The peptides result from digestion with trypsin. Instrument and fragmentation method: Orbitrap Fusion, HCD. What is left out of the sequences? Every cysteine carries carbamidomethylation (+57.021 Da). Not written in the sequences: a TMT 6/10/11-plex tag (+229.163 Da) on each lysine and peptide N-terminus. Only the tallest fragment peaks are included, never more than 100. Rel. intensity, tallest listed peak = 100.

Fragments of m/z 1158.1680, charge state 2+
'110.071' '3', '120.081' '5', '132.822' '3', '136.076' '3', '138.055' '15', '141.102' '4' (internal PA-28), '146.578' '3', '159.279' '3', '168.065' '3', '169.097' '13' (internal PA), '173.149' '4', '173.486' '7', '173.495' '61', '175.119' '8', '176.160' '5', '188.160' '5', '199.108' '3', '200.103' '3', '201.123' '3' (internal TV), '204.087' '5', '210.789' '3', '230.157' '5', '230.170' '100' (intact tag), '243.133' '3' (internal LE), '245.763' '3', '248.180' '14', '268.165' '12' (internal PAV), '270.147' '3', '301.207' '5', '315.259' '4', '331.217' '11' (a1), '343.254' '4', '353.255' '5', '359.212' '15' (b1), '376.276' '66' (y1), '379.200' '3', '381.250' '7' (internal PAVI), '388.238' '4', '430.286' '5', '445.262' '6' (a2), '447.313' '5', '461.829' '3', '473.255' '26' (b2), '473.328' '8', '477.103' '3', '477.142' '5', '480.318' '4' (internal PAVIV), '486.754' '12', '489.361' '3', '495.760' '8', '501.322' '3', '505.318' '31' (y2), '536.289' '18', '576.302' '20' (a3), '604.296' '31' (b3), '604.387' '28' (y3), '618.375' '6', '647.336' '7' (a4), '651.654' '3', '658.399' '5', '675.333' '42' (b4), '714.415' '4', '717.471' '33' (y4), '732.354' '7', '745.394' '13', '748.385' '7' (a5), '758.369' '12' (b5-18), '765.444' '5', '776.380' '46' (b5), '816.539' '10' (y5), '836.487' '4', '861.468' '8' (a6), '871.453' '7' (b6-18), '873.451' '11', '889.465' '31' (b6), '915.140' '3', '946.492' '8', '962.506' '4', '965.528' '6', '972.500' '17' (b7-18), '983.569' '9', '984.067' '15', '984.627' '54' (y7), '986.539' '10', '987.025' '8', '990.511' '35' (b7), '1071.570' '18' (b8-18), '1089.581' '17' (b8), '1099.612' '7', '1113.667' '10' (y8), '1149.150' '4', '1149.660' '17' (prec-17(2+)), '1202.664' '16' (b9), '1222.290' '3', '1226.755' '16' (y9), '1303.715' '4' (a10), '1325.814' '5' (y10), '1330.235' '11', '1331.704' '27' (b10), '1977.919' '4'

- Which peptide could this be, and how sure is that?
  ENMATLTVLEPAVIVEK
ID confidence: high

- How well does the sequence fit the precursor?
  The calculated m/z comes out at 1158.1685, for an error of -0.4 ppm.

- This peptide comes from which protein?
  Titin (A0A480SN35), residues 1160 to 1176 (not unique: other genes encoding it, 1).